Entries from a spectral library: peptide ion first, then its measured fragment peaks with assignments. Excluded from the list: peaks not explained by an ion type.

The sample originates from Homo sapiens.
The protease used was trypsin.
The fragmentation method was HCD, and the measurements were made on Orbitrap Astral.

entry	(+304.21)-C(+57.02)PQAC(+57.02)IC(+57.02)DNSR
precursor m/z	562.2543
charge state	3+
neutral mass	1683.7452
Ion m/z;INTENSITY [%];assignment
175.119;19;y1
226.118;31;internal PQ
232.074;5;internal AC(+57.02)
262.151;7;y2
305.213;10;intact tag
376.194;33;y3
437.252;21;a1
465.243;100;b1
474.193;10;y4-NH3
491.219;6;y4
651.252;46;y5
690.354;7;b3
743.386;17;b4-H2O
761.389;12;b4
764.332;14;y6
924.364;34;y7
995.395;19;y8
$$$$
Match probability: 0.99

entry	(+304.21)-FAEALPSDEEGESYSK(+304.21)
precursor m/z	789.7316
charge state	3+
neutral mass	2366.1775
Ion m/z;INTENSITY [%];assignment
136.077;10;imm(Y)
282.106;14;internal PSD-H2O
300.117;22;internal PSD
424.290;6;a1
429.160;17;internal PSDE
451.318;22;y1
452.281;21;b1
523.324;13;b2
538.350;40;y2
558.206;11;internal PSDEE
624.367;6;a3
652.360;30;b3
695.401;6;a4
701.415;17;y3
723.400;100;b4
770.435;6;y4-H2O
808.489;11;a5
836.482;83;b5
917.497;7;y5
1103.557;8;y7
$$$$
Match probability: 0.99